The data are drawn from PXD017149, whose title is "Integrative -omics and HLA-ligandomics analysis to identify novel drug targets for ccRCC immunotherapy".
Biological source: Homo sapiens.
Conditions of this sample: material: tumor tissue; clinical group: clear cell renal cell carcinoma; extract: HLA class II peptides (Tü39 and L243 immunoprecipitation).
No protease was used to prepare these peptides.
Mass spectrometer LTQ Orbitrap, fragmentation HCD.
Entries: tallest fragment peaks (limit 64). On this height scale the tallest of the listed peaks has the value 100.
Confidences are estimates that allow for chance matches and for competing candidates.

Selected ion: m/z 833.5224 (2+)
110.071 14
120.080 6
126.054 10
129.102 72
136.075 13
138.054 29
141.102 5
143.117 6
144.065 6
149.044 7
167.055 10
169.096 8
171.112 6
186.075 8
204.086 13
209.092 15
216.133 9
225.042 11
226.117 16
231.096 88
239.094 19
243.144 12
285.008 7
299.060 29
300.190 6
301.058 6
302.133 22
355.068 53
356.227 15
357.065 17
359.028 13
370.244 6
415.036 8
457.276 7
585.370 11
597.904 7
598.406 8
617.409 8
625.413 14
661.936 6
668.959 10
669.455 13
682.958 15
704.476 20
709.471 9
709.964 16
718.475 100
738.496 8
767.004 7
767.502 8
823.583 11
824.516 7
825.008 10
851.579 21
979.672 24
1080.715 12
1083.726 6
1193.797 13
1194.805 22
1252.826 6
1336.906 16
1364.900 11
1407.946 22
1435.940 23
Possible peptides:
#1 NKILRILKSKGLAPD: confident, 99%
Molecular formula: C75H136N22O20
Calculated monoisotopic mass: 1665.0301 Da
Explained intensity: 54%
Bonds covered: 10 of 14
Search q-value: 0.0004
Species: Homo sapiens
Stretches of unproven order: N1-K2, L4-R5, S9-K10, G11-L12
Fragment annotation: 141.102: AP-CO internal; 143.117: GL-CO internal; 169.096: AP internal; 171.112: GL internal; 216.133: KS internal; 226.117: b2-NH3; 231.096: y2; 243.144: b2; 302.133: y3; 356.227: b3; 370.244: KGLA internal; 597.904: b10(2+); 598.406: b10(2+)+i; 617.409: b11-H2O(2+); 625.413: b5; 682.958: b12(2+); 709.471: b13-H2O(2+); 709.964: b13-NH3(2+); 718.475: b13(2+); 738.496: b6; 767.004: b14(2+); 767.502: b14(2+)+i; 823.583: a7; 824.516: prec-H2O(2+); 825.008: prec-NH3(2+); 851.579: b7; 979.672: b8; 1194.805: b10; 1336.906: a12; 1364.900: b12; 1407.946: a13; 1435.940: b13